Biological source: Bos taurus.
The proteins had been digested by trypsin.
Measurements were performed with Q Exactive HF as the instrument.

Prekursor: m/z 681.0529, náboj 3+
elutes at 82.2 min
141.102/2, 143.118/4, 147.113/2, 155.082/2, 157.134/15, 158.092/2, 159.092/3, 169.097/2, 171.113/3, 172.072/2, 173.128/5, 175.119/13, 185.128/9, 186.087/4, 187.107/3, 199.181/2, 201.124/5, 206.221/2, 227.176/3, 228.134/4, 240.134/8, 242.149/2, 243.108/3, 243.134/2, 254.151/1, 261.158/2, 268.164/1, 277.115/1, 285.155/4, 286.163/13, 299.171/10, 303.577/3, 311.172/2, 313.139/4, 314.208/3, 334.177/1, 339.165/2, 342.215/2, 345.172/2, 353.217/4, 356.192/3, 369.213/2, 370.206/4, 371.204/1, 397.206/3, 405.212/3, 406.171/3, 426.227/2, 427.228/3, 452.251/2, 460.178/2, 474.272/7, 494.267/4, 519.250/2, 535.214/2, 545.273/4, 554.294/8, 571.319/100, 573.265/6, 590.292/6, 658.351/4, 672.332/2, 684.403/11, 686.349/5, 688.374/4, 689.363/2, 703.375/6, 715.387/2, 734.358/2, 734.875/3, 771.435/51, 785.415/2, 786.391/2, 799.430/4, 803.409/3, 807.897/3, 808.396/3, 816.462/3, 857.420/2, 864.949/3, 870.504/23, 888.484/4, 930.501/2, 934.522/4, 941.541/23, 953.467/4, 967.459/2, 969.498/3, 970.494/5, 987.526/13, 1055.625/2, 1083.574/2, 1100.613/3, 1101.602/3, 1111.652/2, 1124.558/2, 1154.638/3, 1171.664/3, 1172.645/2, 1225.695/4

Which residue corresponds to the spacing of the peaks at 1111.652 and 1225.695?
The residue matching the gap of 114.043 is asparagine (N), residue mass 114.043.

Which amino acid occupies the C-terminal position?
Arginine, R.

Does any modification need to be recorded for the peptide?
No reportable modification.

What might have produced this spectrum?
ALNAGYILNGLAVSIPGLER
Confidence: 99%

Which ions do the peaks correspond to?
| m/z | ion |
|---|---|
| 143.118 | internal GL-CO |
| 155.082 | internal PG |
| 157.134 | a2 |
| 158.092 | y1-NH3 |
| 169.097 | internal VS-H2O |
| 171.113 | internal GL |
| 172.072 | internal NG |
| 173.128 | internal SI-CO |
| 175.119 | y1 |
| 185.128 | b2 |
| 186.087 | internal NA |
| 187.107 | internal VS |
| 199.181 | internal IL-CO |
| 201.124 | internal SI |
| 227.176 | internal IL |
| 228.134 | internal LN |
| 242.149 | internal GLA |
| 243.108 | internal NAG |
| 243.134 | internal LE |
| 268.164 | internal IPG |
| 285.155 | internal LNG |
| 286.163 | y5++ |
| 299.171 | b3 |
| 334.177 | internal GYI |
| 342.215 | a4 |
| 356.192 | internal LNAG |
| 370.206 | b4 |
| 397.206 | internal PGLE |
| 405.212 | internal AGYI |
| 406.171 | internal NAGY |
| 427.228 | b5 |
| 474.272 | y4 |
| 554.294 | y5-NH3 |
| 571.319 | y5 |
| 573.265 | b6-NH3 |
| 590.292 | b6 |
| 684.403 | y6 |
| 686.349 | b7-NH3 |
| 703.375 | b7 |
| 771.435 | y7 |
| 799.430 | b8-NH3 |
| 816.462 | b8 |
| 870.504 | y8 |
| 930.501 | b9 |
| 941.541 | y9 |
| 970.494 | b10-NH3 |
| 987.526 | b10 |
| 1083.574 | b11-NH3 |
| 1100.613 | b11 |
| 1111.652 | y11 |
| 1225.695 | y12 |

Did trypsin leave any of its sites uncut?
No site was missed.

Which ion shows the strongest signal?
The ion observed at m/z 571.319 is y5. It represents the last 5 residues (PGLER), charge 1+.

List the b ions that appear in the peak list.
b2, b3, b4, b5, b6, b7, b8, b9, b10 and b11.

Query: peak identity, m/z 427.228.
The peak at m/z 427.228 belongs to b5, i.e. the first 5 residues (ALNAG), charge 1+.